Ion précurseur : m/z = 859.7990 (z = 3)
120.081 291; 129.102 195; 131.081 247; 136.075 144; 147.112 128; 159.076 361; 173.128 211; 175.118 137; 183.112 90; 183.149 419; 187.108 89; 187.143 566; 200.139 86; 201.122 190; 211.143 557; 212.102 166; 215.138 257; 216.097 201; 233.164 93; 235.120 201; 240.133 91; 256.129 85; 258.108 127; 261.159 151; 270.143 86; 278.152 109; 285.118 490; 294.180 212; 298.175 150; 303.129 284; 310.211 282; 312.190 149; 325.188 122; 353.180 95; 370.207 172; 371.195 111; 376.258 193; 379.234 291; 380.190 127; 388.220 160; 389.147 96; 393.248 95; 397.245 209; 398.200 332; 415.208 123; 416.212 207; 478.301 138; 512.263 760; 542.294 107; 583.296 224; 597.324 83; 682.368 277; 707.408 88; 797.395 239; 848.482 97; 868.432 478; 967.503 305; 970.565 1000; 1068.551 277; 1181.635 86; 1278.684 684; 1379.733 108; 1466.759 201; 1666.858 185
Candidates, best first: {"SAGSLPLVSVSLSTPLTVADVAPHMK": "99%"}
Molecular formula: C114H193N29O36S; Mass error: -5.1 ppm; Explained intensity: 72%; Cleavages seen: 19 of 25; Source protein: Integrator complex subunit 1 (Ints1, Q6P4S8)
Explained peaks:
120.081 291 <?>; 129.102 195 <y1-18>; 131.081 247 <a2>; 136.075 144 <?>; 147.112 128 <y1>; 159.076 361 <b2>; 173.128 211 <SL-28 internal>; 175.118 137 <?>; 183.112 90 <SL-18 internal>; 183.149 419 <LP-28 internal>; 187.108 89 <VS internal>; 187.143 566 <LT-28 internal>; 200.139 86 <?>; 201.122 190 <SL internal>; 211.143 557 <LP internal>; 212.102 166 <?>; 215.138 257 <LT internal>; 216.097 201 <b3>; 233.164 93 <?>; 235.120 201 <PH internal>; 240.133 91 <?>; 256.129 85 <?>; 258.108 127 <?>; 261.159 151 <?>; 270.143 86 <?>; 278.152 109 <y2>; 285.118 490 <b4-18>; 294.180 212 <TPL-18 internal>; 298.175 150 <SLP internal>; 303.129 284 <b4>; 310.211 282 <PLV internal>; 312.190 149 <TPL internal>; 325.188 122 <?>; 353.180 95 <?>; 370.207 172 <?>; 371.195 111 <?>; 376.258 193 <?>; 379.234 291 <?>; 380.190 127 <?>; 388.220 160 <a5>; 389.147 96 <?>; 393.248 95 <?>; 397.245 209 <PLVS internal>; 398.200 332 <b5-18>; 415.208 123 <y3>; 416.212 207 <b5>; 478.301 138 <?>; 512.263 760 <y4>; 542.294 107 <?>; 583.296 224 <y5>; 597.324 83 <PLTVAD internal>; 682.368 277 <y6>; 707.408 88 <b8-18>; 797.395 239 <y7>; 848.482 97 <?>; 868.432 478 <y8>; 967.503 305 <y9>; 970.565 1000 <?>; 1068.551 277 <y10>; 1181.635 86 <y11>; 1278.684 684 <y12>; 1379.733 108 <y13>; 1466.759 201 <y14>; 1666.858 185 <y16>

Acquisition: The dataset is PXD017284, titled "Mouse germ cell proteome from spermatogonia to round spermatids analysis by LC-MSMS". Sample origin: Mus musculus. Recorded for this sample: material: male germ cells; fraction: fraction 5. Digestion enzyme: trypsin. Fragmentation: HCD; instrument: Q Exactive HF.